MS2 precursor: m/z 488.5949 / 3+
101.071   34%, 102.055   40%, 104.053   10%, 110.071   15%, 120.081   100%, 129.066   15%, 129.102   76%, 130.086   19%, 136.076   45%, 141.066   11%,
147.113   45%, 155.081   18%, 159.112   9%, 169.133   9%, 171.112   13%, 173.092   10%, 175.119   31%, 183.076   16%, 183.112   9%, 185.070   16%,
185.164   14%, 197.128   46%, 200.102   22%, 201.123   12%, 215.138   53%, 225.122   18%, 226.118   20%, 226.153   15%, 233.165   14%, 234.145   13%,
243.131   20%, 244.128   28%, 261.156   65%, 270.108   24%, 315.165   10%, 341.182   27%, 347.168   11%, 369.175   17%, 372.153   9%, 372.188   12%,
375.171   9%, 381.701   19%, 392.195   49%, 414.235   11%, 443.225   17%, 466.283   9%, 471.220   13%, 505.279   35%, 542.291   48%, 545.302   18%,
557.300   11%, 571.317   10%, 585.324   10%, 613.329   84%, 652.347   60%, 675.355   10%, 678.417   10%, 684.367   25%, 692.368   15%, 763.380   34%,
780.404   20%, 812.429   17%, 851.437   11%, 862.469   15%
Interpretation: KDAVAGAAQFLMNK
Confidence in the match: very high, 99%
Modifications: none
Mass error: +1.8 ppm
Explained intensity: 56%
Bonds covered: 11 of 13
Organism: Marchantia polymorpha
Precursor neutral mass: 1462.763 Da
Identified fragments: 120.08 -> immonium F, 613.33 -> b7, 129.10 -> y1-H2O, 261.16 -> y2, 652.35 -> y5, 392.20 -> y3, 542.29 -> b6, 147.11 -> y1, 505.28 -> y4, 101.07 -> immonium Q, 763.38 -> y6-NH3, 244.13 -> b2, 684.37 -> b8, 200.10 -> AQ internal, 780.40 -> y6, 226.12 -> b2-H2O, 130.09 -> y1-NH3, 812.43 -> b9, 129.07 -> AG internal, 171.11 -> AV internal, 347.17 -> AQF internal, 414.24 -> b4, 851.44 -> y7, 104.05 -> immonium M, 315.17 -> b3, 375.17 -> y3-NH3

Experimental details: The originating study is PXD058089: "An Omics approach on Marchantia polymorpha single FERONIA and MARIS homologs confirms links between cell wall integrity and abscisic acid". Species: Marchantia polymorpha. Conditions of this sample: run type: fraction series; material: thallus with rhizoids; pooled conditions: Tak-1, Tak-2, Mpfer-1, Mpmri-1; extract: strong cation exchange fractionation; fraction: SCX fraction 8. Enzyme: trypsin. Note that the data were acquired on Q Exactive Plus with HCD fragmentation.